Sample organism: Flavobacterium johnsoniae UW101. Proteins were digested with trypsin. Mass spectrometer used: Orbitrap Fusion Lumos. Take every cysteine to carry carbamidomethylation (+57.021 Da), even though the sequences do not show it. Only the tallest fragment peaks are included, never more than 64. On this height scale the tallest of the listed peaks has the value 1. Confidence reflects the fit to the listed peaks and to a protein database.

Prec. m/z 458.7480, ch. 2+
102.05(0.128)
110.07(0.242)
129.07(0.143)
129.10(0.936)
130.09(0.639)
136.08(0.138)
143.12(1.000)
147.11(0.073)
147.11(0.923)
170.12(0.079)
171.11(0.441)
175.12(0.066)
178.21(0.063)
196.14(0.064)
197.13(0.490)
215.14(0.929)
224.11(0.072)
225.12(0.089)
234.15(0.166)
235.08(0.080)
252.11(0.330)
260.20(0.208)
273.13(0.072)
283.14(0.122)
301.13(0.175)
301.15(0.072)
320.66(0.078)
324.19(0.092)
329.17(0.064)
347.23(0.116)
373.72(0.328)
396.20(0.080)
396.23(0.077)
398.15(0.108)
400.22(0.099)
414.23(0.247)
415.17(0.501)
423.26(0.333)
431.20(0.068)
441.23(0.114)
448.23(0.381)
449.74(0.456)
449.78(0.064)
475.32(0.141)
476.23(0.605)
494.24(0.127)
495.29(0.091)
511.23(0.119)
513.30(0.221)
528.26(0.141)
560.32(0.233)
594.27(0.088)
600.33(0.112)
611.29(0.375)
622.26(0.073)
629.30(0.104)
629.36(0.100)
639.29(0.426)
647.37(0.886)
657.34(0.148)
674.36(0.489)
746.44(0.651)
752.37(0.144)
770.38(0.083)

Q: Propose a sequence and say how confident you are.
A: EINHYLK
Conf.: high, 95%

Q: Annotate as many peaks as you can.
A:
102.05 a1
110.07 immonium H
129.10 y1-H2O
130.09 y1-NH3
136.08 immonium Y
147.11 y1
215.14 a2
225.12 b2-H2O
260.20 y2
329.17 y5-NH3^2
415.17 NHY internal
423.26 y3
449.74 parent-H2O^2
476.23 b4-H2O
494.24 b4
528.26 INHY internal
560.32 y4
639.29 b5-H2O
657.34 y5-NH3
674.36 y5
752.37 b6-H2O
770.38 b6
Likely interfering peptide: GLVGDKISK/2 at m/z 458.78, with b2 171.11, y2 234.15, y3 347.23, y4 475.32, y6 647.37, y7 746.44